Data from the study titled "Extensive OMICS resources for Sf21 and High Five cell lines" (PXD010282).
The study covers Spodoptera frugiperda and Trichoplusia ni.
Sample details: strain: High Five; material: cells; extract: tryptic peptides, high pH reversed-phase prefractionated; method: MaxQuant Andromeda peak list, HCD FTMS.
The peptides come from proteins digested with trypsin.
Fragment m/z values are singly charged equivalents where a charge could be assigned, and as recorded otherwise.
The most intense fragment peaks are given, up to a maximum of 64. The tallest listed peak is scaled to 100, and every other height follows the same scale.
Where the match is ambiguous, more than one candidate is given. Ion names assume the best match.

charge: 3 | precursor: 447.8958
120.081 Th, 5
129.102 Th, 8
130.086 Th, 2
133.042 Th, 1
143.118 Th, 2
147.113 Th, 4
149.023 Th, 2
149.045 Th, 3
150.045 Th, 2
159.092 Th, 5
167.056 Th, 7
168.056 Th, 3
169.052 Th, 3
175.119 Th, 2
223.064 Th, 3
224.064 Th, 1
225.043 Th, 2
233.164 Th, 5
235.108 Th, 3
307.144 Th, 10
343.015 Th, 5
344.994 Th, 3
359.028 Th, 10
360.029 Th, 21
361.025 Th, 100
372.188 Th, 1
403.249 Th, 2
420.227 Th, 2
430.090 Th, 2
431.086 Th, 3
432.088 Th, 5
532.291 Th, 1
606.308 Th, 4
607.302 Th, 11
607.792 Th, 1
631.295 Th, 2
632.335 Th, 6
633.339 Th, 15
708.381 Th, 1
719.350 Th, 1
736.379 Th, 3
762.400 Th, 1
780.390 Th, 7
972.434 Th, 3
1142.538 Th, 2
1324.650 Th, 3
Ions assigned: 147.113 y1 +K, 307.144 y2 +C[+57.0215], 420.227 y3 +I, 606.308 y4 +W, 372.188 y5^2+ +H, 972.434 y7 +DN, 1142.538 y9 +GL, 607.302 y10^2+ +A, 736.379 b7, 129.102 y1-H2O, 130.086 y1-NH3, 120.081 b3-H2O^2+, 719.350 b7-NH3, 708.381 a7, 133.042 Imm-C(cam), 159.092 Imm-W
Ranking: {"KAGLDNHWIC[+57.0215]K": "99%"}
Modifications: carbamidomethylation on C10
Formula: C59H92N18O16S
Calculated monoisotopic mass: 1340.6659 Da
Mass error: -0.3 ppm
Bond coverage: 8 of 10
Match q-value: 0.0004
Precursor neutral mass: 1340.666 Da